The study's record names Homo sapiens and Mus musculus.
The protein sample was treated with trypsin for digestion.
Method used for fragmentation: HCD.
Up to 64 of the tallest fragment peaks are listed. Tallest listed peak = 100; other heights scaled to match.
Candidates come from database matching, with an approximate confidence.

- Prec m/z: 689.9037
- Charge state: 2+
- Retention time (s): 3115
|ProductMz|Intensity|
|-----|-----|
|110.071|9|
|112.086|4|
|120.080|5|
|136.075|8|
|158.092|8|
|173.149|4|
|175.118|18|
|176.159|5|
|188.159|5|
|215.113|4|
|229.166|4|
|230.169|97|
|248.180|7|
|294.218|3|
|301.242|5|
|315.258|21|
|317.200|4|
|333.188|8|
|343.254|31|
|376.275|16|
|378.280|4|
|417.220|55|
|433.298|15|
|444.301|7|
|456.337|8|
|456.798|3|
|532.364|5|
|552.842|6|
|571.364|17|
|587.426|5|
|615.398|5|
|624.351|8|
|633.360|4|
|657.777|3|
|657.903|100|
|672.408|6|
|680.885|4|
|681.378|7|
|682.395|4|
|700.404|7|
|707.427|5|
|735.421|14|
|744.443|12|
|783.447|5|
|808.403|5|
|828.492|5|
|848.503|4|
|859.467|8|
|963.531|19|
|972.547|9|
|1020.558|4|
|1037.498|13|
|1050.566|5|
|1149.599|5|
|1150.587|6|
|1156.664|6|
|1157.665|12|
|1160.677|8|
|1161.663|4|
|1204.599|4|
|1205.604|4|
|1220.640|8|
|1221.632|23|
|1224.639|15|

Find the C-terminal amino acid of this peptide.
K = lysine.

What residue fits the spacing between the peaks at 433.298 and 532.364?
The observed gap, 99.066, agrees with the residue mass of valine (V), 99.068.

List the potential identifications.
(tmt)-LIDEM(ox)VGK(tmt)
Est. probability: 0.99
Competing matches: none close

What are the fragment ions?
230.169 cleaved tag
315.258 a1
343.254 b1
376.275 y1
433.298 y2
456.337 b2
532.364 y3
571.364 b3
615.398 y4-CH4SO
657.903 parent-CH4SO 2+
672.408 a4
682.395 b4-H2O
700.404 b4
744.443 y5-CH4SO
783.447 b5-CH4SO
859.467 y6-CH4SO
972.547 y7-CH4SO

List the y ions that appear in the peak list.
y1, y2 and y3.

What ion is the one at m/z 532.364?
The peak at m/z 532.364 comes from y3, that is, the last 3 residues (VGK), charge 1+.